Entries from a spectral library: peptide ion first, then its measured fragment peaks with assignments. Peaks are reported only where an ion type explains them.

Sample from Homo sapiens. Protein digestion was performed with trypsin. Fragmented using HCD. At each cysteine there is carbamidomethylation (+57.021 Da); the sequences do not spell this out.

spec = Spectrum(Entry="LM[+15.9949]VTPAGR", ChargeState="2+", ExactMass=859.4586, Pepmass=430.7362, masses=[600.346, 261.126, 501.277, 400.230, 197.128, 360.194, 747.380, 461.242, 247.111, 582.335, 175.119, 219.116, 201.123, 398.736, 383.204, 443.230, 374.193, 296.197, 348.159, 232.140, 397.244], heights=[999, 434, 379, 351, 108, 84, 57, 38, 36, 34, 33, 31, 29, 25, 22, 22, 21, 19, 18, 13, 12], annotation=["y6", "b2", "y5", "y4", "b2-CH4SO", "b3", "y7", "b4", "internal-M[+15.9949]V", "y6-H2O", "y1", "internal-M[+15.9949]V-CO", "internal-VT", "prec-CH4SO++", "y4-NH3", "b4-H2O", "y7++", "b3-CH4SO", "internal-M[+15.9949]VT", "y2", "b4-CH4SO"])
Estimated probability: 0.99

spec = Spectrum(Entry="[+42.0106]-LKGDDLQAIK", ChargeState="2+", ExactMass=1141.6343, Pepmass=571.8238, masses=[859.449, 129.102, 86.097, 147.112, 84.081, 128.107, 562.816, 101.071, 266.185, 331.233, 130.086, 267.168, 260.196, 84.045, 494.278, 284.195, 802.431, 485.762, 687.403, 883.454, 865.439, 459.290, 88.040, 812.409, 428.213, 406.708, 401.164, 841.428], heights=[999, 880, 691, 342, 258, 189, 156, 144, 134, 131, 124, 102, 99, 97, 86, 63, 60, 60, 56, 49, 43, 43, 39, 38, 36, 33, 33, 33], annotation=["y8", "y1-H2O", "immonium L/I", "y1", "immonium K-NH3", "a1", "prec-H2O++", "immonium Q", "b2-H2O", "y3", "y1-NH3", "b2-NH3", "y2", "immonium Q-NH3", "y9++", "b2", "y7", "y9-NH3++", "y6", "b8", "b8-H2O", "y4", "immonium D", "b7", "internal-DLQA", "b7++", "internal-GDDL", "y8-H2O"])
Estimated probability: 0.99

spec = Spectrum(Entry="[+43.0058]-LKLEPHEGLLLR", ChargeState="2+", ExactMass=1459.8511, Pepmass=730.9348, masses=[934.545, 129.102, 1063.587, 1176.670, 175.119, 242.186, 467.776, 652.887, 571.390, 215.139, 398.275, 380.264, 419.249, 523.291, 700.436, 285.192, 509.307, 243.133, 527.318, 288.203, 917.521, 1045.581, 371.226, 158.092], heights=[999, 773, 293, 248, 217, 174, 152, 127, 114, 101, 100, 82, 80, 79, 75, 75, 70, 63, 63, 62, 62, 61, 59, 59], annotation=["y8", "a1", "y9", "y10", "y1", "internal-KL", "y8++", "y11++", "y5", "internal-LE-CO", "b3", "b3-H2O", "y7++", "y9-H2O++", "y6", "b2", "b4-H2O", "internal-LE", "b4", "y2", "y8-NH3", "y9-H2O", "internal-KLE", "y1-NH3"])
Estimated probability: 0.99

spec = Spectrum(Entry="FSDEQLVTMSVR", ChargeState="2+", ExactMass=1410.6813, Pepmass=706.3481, masses=[593.308, 692.376, 805.461, 120.081, 933.520, 1177.588, 207.113, 1062.562, 492.260, 235.108, 350.134, 361.219, 607.236, 479.177, 175.119, 245.077, 720.320, 1264.621, 373.135, 332.124, 451.182, 460.167, 332.110, 916.493, 258.109, 353.182, 589.225, 274.187, 702.308, 486.220, 203.066, 101.071, 1044.551, 240.098, 217.082, 1160.563, 692.323, 1246.605, 458.258, 819.389, 575.296, 590.209, 371.192, 801.376, 242.150, 217.097, 355.125], heights=[999, 918, 683, 572, 433, 287, 211, 185, 179, 160, 143, 142, 131, 123, 120, 119, 99, 97, 95, 90, 66, 59, 55, 54, 46, 45, 41, 39, 38, 35, 35, 33, 33, 32, 31, 29, 28, 27, 27, 25, 25, 23, 23, 23, 22, 21, 21], annotation=["y5", "y6", "y7", "immonium F", "y8", "y10", "a2", "y9", "y4", "b2", "b3", "y3", "b5", "b4", "y1", "internal-DE", "b6", "y11", "internal-DEQ", "b3-H2O", "a4", "internal-SDEQ", "internal-SDE", "y8-NH3", "internal-EQ", "internal-EQL-H2O", "b5-H2O", "y2", "b6-H2O", "internal-DEQL", "internal-SD", "immonium Q", "y9-H2O", "internal-EQ-H2O", "internal-DE-CO", "y10-NH3", "a6", "y11-H2O", "y8-H2O++", "b7", "y5-H2O", "b5-NH3", "internal-EQL", "b7-H2O", "internal-QL", "b2-H2O", "internal-DEQ-H2O"])
Estimated probability: 0.99